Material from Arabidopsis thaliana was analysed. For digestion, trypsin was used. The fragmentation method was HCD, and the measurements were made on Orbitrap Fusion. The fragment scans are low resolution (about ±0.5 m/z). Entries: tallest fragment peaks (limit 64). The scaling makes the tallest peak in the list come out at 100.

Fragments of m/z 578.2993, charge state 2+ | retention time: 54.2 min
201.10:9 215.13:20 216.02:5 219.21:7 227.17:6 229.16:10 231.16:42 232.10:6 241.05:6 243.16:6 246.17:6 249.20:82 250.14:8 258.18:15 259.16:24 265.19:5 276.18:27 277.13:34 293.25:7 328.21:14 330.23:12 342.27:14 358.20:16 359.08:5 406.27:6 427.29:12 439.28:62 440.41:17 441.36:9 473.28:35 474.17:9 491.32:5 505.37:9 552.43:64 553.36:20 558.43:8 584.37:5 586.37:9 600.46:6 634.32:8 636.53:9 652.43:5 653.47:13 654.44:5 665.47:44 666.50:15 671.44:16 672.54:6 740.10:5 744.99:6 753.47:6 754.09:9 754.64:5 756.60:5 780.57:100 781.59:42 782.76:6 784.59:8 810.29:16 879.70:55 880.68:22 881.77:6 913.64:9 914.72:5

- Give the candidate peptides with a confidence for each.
  EFVDIIYEK [very high, 99%]

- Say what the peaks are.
  249.20  a2
258.18  y2-H2O
259.16  b2-H2O or y2-NH3
276.18  y2
277.13  b2
358.20  b3-H2O
359.08  b3-H2O M+1
439.28  y3
440.41  y3 M+1
473.28  b4-H2O
474.17  b4-H2O M+1
491.32  b4
552.43  y4
553.36  y4 M+1
586.37  b5-H2O
665.47  y5
666.50  y5 M+1
780.57  y6
781.59  y6 M+1
879.70  y7

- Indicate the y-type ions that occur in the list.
  y2, y3, y4, y5, y6 and y7.

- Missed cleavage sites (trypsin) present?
  No missed cleavages.

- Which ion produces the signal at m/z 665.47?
  It is y5 at m/z 665.47: the last 5 residues (IIYEK), charge 1+.

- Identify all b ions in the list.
  b2 and b4.